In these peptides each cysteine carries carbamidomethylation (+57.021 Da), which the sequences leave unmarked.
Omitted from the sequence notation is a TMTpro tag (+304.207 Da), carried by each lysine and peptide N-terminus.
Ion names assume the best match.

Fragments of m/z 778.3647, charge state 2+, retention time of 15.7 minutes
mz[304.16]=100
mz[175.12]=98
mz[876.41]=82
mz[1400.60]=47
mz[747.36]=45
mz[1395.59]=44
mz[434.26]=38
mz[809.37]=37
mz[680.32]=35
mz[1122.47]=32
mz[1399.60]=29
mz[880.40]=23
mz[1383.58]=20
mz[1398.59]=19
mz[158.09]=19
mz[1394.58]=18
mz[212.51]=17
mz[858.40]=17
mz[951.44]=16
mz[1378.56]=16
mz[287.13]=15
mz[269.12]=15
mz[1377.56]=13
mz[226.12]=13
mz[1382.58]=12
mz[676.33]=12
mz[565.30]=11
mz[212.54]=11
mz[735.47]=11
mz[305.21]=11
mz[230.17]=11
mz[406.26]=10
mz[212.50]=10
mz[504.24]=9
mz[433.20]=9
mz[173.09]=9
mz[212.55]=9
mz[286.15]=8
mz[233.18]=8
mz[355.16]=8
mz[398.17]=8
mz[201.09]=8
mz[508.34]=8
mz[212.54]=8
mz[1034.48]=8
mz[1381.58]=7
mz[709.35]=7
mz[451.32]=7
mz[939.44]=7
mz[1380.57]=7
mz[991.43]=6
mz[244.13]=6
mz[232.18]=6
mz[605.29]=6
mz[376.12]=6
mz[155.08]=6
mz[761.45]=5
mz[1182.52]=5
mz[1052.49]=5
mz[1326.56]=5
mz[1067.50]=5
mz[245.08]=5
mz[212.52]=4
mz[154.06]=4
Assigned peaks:
mz,ion
175.12,y1
304.16,y2
433.20,y3
504.24,y4
605.29,y5
676.33,y6
747.36,y7
876.41,y8
991.43,y9
1122.47,y10
434.26,b1
565.30,b2
680.32,b3
809.37,b4
880.40,b5
951.44,b6
1052.49,b7
158.09,y1-17
286.15,y2-18
287.13,y2-17
858.40,y8-18
1034.48,b7-18
406.26,a1
155.08,internal AT-18
173.09,internal AT
201.09,internal EA
226.12,internal AAT-18
244.13,internal AAT
245.08,internal DE
376.12,internal MDE
305.21,cleaved tag
Best match: EMDEAATAEER [0.99]
Formula: C56[13C]7H103N15[15N]2O26S; Monoisotopic mass: 1554.7156 Da; Share of listed intensity explained: 63%; Neutral mass: 1554.715 Da; Residues whose order the peaks leave open: none

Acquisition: The sample was sourced from Rattus norvegicus. Recorded for this sample: material: whole brain. Protease: trypsin. Instrument = Orbitrap Fusion; fragmentation = HCD.